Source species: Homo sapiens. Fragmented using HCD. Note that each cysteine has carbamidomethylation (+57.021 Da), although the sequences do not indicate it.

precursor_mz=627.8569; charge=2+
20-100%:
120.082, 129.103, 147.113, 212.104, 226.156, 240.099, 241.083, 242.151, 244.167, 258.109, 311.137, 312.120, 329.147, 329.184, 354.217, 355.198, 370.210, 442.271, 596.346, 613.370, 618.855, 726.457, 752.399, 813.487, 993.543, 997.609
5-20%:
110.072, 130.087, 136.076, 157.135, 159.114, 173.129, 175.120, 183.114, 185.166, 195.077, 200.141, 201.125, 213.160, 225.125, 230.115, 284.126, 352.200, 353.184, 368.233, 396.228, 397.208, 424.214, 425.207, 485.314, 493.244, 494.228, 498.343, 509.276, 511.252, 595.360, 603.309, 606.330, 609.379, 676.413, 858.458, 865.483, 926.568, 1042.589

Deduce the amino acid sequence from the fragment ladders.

Converting the precursor at m/z 627.8569 (2+) to neutral mass gives 1253.699 Da.

Reading from the C-terminal end, the y series starts at water plus a proton (19.018):
y1 147.113: +128.095 = K
y2 244.167: +97.054 = P
y4 485.314: +241.147 = a gap that may be L/I + Q (this step gives no order)
y5 613.370: +128.056 = Q
y6 726.457: +113.087 = L/I
y7 813.487: +87.030 = S
y8 926.568: +113.081 = L/I
y9 997.609: +71.041 = A
Step from the final y ion to the whole peptide (MH+): 257.10 = a gap that may be A + W, or C(+57.02) + P, or E + Q (this step gives no order)

b series, reading in from the N-terminus, initial value a proton (1.007):
b2 258.109: +257.102 = a gap that may be A + W, or C(+57.02) + P, or E + Q (this step gives no order)
b3 329.147: +71.038 = A

These steps get as far as {257.102}ALSLQ{241.147}PK, leaving the gaps open. Each L may be isoleucine.

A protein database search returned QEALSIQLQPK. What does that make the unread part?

QE weighs 257.101, for the gap of 257.102.
LQ weighs 241.143, for the gap of 241.147.
Peptide mass: 1253.698 Da (calculated).

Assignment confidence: 0.99
Ion assignments: [(129.103, "y(1)-H2O"), (130.087, "y(1)-NH3"), (147.113, "y(1)"), (173.129, "int(LS-CO)"), (183.114, "int(LS-H2O)"), (201.125, "int(LS)"), (226.156, "y(2)-H2O"), (230.115, "a(2)"), (240.099, "b(2)-H2O"), (241.083, "b(2)-NH3"), (242.151, "int(IQ)"), (244.167, "y(2)"), (258.109, "b(2)"), (311.137, "b(3)-H2O"), (312.120, "b(3)-NH3"), (329.147, "b(3)"), (329.184, "int(SIQ)"), (354.217, "y(3)-H2O"), (355.198, "y(3)-NH3"), (370.210, "int(QLQ)"), (425.207, "b(4)-NH3"), (442.271, "int(LSIQ)"), (485.314, "y(4)"), (511.252, "b(5)-H2O"), (596.346, "y(5)-NH3"), (613.370, "y(5)"), (618.855, "p-H2O(2+)"), (726.457, "y(6)"), (752.399, "b(7)-H2O"), (813.487, "y(7)"), (865.483, "b(8)-H2O"), (926.568, "y(8)"), (993.543, "b(9)-H2O"), (997.609, "y(9)")]